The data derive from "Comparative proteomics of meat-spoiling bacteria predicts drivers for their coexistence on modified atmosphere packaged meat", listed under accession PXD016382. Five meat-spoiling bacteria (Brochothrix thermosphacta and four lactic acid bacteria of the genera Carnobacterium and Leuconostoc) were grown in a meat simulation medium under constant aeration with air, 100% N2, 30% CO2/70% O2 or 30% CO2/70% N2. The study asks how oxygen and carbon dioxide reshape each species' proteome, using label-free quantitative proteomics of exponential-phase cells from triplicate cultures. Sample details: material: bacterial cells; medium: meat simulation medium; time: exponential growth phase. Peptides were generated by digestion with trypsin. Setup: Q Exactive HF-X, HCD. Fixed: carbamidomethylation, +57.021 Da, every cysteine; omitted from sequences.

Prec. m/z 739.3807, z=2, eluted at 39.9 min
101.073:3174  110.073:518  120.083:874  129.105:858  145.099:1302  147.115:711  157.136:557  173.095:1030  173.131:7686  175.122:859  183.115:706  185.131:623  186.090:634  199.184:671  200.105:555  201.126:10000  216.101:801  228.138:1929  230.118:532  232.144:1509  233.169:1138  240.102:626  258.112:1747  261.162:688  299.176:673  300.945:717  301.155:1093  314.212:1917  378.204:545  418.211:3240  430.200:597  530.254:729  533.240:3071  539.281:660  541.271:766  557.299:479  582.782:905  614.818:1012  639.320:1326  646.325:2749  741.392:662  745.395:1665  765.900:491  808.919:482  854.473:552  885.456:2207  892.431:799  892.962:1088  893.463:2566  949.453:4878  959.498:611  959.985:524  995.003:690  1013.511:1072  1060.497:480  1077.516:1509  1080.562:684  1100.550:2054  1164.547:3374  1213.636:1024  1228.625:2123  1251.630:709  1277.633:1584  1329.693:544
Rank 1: TVLSQGM(ox)VLDGEGR (99%)
PTMs: oxidation on M7
Formula: C60H104N18O23S
Theoretical neutral mass: 1476.7242 Da
Cleavages seen: 11 of 13
Measured neutral mass: 1476.747 Da
Assignments:
101.073:3174[Q immonium]  110.073:518[?]  120.083:874[?]  129.105:858[?]  145.099:1302[?]  147.115:711[?]  157.136:557[?]  173.095:1030[?]  173.131:7686[a2]  175.122:859[y1]  183.115:706[b2-H2O]  185.131:623[?]  186.090:634[internal QG]  199.184:671[?]  200.105:555[?]  201.126:10000[b2]  216.101:801[internal SQ]  228.138:1929[?]  230.118:532[?]  232.144:1509[y2]  233.169:1138[?]  240.102:626[?]  258.112:1747[?]  261.162:688[?]  299.176:673[?]  300.945:717[?]  301.155:1093[?]  314.212:1917[b3]  378.204:545[?]  418.211:3240[y4]  430.200:597[?]  530.254:729[y10-H2O²⁺]  533.240:3071[y5]  539.281:660[?]  541.271:766[?]  557.299:479[?]  582.782:905[y11²⁺]  614.818:1012[?]  639.320:1326[y12²⁺]  646.325:2749[y6]  741.392:662[?]  745.395:1665[y7]  765.900:491[?]  808.919:482[?]  854.473:552[?]  885.456:2207[y9-CH4SO]  892.431:799[y8]  892.962:1088[?]  893.463:2566[?]  949.453:4878[y9]  959.498:611[?]  959.985:524[?]  995.003:690[?]  1013.511:1072[y10-CH4SO]  1060.497:480[y10-NH3]  1077.516:1509[y10]  1080.562:684[?]  1100.550:2054[b11-NH3]  1164.547:3374[y11]  1213.636:1024[y12-CH4SO]  1228.625:2123[?]  1251.630:709[?]  1277.633:1584[y12]  1329.693:544[?]